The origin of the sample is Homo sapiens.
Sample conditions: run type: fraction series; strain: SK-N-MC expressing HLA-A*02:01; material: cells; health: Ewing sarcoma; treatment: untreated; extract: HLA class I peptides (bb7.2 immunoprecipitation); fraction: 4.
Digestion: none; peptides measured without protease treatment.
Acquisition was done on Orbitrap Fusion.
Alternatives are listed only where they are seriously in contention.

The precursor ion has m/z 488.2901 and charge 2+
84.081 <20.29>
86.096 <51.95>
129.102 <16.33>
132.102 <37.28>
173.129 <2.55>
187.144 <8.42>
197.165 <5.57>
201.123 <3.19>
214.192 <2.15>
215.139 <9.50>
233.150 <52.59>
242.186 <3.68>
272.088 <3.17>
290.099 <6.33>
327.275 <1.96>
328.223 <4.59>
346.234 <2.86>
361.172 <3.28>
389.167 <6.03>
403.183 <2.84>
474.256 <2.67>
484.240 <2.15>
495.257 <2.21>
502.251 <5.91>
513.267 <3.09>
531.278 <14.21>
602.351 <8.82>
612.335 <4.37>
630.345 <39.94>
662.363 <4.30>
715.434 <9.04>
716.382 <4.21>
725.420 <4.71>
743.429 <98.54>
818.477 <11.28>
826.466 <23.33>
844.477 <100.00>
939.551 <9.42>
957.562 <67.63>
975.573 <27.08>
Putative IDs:
#1 KLSSDVLTL, 0.99
PTMs: none
Molecular formula: C43H78N10O15
Calculated mass: 974.5648 Da
Intensity explained: 79%
Backbone bonds with an ion: 5 of 8
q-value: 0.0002
Protein: Lon protease homolog, mitochondrial (LONP1, P36776)
Residues: 690-698
Order not fixed by the main ion series: K1-L2, S3-D5
Matched peaks:
84.081 <20.29> imm(K-NH3)
86.096 <51.95> imm(L/I)
129.102 <16.33> unknown
132.102 <37.28> y1
173.129 <2.55> int LS-CO
187.144 <8.42> unknown
197.165 <5.57> unknown
201.123 <3.19> int LS
214.192 <2.15> a2
215.139 <9.50> y2-H2O
233.150 <52.59> y2
242.186 <3.68> b2
272.088 <3.17> int SSD-H2O
290.099 <6.33> int SSD
327.275 <1.96> unknown
328.223 <4.59> y3-H2O
346.234 <2.86> y3
361.172 <3.28> unknown
389.167 <6.03> int SSDV
403.183 <2.84> int LSSD
474.256 <2.67> unknown
484.240 <2.15> unknown
495.257 <2.21> unknown
502.251 <5.91> unknown
513.267 <3.09> b5-H2O
531.278 <14.21> b5
602.351 <8.82> a6
612.335 <4.37> b6-H2O
630.345 <39.94> b6
662.363 <4.30> unknown
715.434 <9.04> a7
716.382 <4.21> y7-H2O
725.420 <4.71> b7-H2O
743.429 <98.54> b7
818.477 <11.28> unknown
826.466 <23.33> b8-H2O
844.477 <100.00> b8
939.551 <9.42> unknown
957.562 <67.63> unknown
975.573 <27.08> precursor